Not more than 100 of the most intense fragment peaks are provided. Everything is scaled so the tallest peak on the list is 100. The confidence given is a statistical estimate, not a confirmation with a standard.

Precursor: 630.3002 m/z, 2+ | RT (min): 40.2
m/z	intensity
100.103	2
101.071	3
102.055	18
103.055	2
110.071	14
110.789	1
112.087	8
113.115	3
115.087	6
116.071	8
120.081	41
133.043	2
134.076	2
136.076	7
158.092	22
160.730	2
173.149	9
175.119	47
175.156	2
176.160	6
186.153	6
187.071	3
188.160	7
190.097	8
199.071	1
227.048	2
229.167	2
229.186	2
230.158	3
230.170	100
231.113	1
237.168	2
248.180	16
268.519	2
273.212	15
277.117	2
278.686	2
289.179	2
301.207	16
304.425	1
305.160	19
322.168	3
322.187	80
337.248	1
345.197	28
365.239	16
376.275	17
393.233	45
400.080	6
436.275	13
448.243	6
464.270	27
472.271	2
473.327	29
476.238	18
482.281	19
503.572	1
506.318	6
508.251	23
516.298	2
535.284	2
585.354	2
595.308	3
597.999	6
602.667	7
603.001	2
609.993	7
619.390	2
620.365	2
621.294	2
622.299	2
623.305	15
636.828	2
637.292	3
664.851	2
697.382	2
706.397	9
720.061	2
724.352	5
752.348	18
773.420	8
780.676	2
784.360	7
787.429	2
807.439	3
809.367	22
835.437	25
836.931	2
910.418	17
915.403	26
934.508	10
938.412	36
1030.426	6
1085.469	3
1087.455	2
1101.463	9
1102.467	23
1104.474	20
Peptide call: [TMT6plex]-DMFEGEFR
How sure: firm
Molecular formula: C53[13C]4H83N12[15N]O17S
Mass error: +0.3 ppm
Bond coverage: 7 of 7
Protein match: E1 ubiquitin-activating enzyme (M9NPG8)
Protein positions: 634-641
Order not fixed by the main ion series: none
Matched peaks: 102.055 (Imm-E), 112.087 (Imm-R-NH3), 120.081 (Imm-F), 158.092 (y1-NH3), 175.119 (y1), 230.170 (cleaved tag), 305.160 (y2-NH3), 322.187 (y2), 345.197 (b1), 448.243 (a2), 476.238 (b2), 508.251 (y4), 595.308 (a3), 621.294 (parent-H2O++), 623.305 (b3), 637.292 (y5), 724.352 (a4), 752.348 (b4), 784.360 (y6), 809.367 (b5), 910.418 (a6), 915.403 (y7), 938.412 (b6)

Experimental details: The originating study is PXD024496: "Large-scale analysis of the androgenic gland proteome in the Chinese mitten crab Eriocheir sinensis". The biological material was derived from Eriocheir sinensis. The sample: material: androgenic gland. Digestion enzyme: trypsin. Peptides were fragmented with HCD and the spectra were recorded on Q Exactive HF.